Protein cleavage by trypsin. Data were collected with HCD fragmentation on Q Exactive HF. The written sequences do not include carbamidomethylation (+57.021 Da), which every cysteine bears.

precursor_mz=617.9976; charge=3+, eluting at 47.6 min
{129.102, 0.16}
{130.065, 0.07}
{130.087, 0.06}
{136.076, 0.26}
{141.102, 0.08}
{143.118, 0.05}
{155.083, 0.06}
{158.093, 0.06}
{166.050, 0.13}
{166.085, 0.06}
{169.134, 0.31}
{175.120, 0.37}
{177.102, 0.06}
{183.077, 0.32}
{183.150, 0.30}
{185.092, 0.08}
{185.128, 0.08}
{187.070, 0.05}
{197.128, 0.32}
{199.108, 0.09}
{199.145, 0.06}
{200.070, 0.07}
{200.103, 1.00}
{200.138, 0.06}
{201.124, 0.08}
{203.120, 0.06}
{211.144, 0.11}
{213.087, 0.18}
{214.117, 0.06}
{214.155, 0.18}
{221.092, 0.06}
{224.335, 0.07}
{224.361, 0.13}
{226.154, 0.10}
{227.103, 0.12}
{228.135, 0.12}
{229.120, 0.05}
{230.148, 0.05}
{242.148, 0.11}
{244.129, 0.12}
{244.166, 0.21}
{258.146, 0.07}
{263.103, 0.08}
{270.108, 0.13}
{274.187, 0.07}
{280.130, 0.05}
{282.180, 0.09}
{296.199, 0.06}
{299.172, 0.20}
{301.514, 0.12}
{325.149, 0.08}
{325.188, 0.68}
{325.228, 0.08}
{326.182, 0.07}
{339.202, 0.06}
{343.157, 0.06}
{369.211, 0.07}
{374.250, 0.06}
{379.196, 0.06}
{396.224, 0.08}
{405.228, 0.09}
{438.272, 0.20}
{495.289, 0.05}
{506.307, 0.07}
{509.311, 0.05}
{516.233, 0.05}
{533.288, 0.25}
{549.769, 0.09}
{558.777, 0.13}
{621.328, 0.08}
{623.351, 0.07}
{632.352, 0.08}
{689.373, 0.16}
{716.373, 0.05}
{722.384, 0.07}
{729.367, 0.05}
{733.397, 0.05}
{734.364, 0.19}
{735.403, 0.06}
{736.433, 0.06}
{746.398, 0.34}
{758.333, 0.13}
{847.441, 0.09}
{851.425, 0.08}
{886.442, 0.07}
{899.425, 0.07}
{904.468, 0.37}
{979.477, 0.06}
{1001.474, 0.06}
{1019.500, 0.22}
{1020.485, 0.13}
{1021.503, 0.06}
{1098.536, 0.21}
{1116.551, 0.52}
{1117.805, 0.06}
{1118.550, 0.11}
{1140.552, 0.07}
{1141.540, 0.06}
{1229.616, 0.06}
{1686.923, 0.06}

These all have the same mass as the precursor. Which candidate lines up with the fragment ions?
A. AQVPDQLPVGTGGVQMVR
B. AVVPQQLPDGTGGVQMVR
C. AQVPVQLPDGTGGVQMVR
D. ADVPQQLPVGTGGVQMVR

The peptide is AQVPVQLPDGTGGVQMVR (C). Count of matched b and y ions: 13 for A, 17 for B, 20 for C and 12 for D.

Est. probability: 99%
Peak identities:
200.103	b2
325.188	int QVP
1116.551	y11
175.120	y1
904.468	y9
746.398	y7
197.128	int VP
183.077	b2-17
169.134	int VP-28
183.150	int LP-28
533.288	y4
1019.500	y10
1098.536	y11-18
299.172	b3
438.272	int PVQL
214.155	int QL-28
213.087	int PD
689.373	y6
558.777	y11(2+)
270.108	int PDG
228.135	int QV
211.144	int LP
242.148	int QL
405.228	y3
549.769	y11-18(2+)
847.441	y8
632.352	y5
396.224	b4
185.092	int PD-28
623.351	b6
886.442	y9-18
274.187	y2
296.199	int VPV
379.196	b4-17
1229.616	y12
200.138	int QV-28
158.093	y1-17
1001.474	y10-18
339.202	int QLP
203.120	y3(2+)
214.117	int GGV
736.433	b7
729.367	y7-17
495.289	b5